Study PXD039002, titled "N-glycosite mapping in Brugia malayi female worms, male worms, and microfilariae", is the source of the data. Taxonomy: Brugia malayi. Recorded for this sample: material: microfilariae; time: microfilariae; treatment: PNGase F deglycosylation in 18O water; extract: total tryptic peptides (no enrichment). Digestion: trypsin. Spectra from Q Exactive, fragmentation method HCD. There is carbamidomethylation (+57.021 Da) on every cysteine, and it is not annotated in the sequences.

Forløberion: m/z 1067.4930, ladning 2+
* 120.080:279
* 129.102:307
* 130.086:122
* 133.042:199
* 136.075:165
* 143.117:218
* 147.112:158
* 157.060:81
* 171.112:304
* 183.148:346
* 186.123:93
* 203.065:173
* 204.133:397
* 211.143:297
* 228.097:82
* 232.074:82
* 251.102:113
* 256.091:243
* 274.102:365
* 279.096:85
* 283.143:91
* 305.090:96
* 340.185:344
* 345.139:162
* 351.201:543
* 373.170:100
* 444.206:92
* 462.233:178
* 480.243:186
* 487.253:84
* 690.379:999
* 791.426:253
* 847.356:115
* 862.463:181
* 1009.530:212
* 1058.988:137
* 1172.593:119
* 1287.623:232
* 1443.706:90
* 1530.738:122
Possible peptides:
1. VASDACSGVDYFATPLEFGK (prob. 99%)
Modifications: only the fixed ones
Bond coverage: 15 of 19
Source protein: Malate dehydrogenase (bma-mdh-2, A0A0H5SP26)
Protein's organism: Brugia malayi
Cleavage: one end was not made by the enzyme
Stretches of unproven order: V1-A2, S3-D4, G8-V9, P15-L16
Assignments: {"147.112": "y1", "204.133": "y2", "351.201": "y3", "480.243": "y4", "690.379": "y6", "791.426": "y7", "862.463": "y8", "1009.530": "y9", "1172.593": "y10", "1287.623": "y11", "1443.706": "y13", "1530.738": "y14", "171.112": "b2", "373.170": "b4", "444.206": "b5", "847.356": "b9", "129.102": "y1-H2O", "130.086": "y1-NH3", "186.123": "y2-H2O", "462.233": "y4-H2O", "143.117": "a2", "183.148": "int(PL-CO)", "203.065": "int(SD)", "211.143": "int(PL)", "232.074": "int(AC)", "251.102": "int(DY-CO)", "256.091": "int(ASD-H2O)", "274.102": "int(ASD)", "279.096": "int(DY)", "305.090": "int(CSG)", "340.185": "int(PLE)", "345.139": "int(ASDA)", "487.253": "int(PLEF)", "120.080": "F immonium", "133.042": "C(cam) immonium", "136.075": "Y immonium"}